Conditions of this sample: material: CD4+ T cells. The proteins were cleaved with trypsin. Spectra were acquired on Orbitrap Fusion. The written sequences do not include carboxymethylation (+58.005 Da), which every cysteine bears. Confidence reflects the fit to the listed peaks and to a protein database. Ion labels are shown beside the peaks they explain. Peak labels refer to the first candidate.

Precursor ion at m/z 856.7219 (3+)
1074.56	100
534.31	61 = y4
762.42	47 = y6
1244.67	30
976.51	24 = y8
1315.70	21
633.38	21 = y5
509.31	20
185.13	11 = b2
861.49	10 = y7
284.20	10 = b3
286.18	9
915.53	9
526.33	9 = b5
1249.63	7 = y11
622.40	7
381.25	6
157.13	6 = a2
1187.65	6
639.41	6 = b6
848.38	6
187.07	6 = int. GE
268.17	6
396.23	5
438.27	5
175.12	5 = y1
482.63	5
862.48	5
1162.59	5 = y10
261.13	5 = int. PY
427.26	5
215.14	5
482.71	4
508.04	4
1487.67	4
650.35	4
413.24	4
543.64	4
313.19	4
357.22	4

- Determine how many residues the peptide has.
  Length: 22 residues.

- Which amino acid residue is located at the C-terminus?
  Arginine (R)

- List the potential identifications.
  1. ALVLELCCNDESGEDVEVPYVR (prob. 0.99)
Likely interfering peptide: AITIAGIPQSIIECVK [z=2] - b3 at 286.18, y9 at 1074.56, y10 at 1187.65, y11 at 1244.67, y12 at 1315.70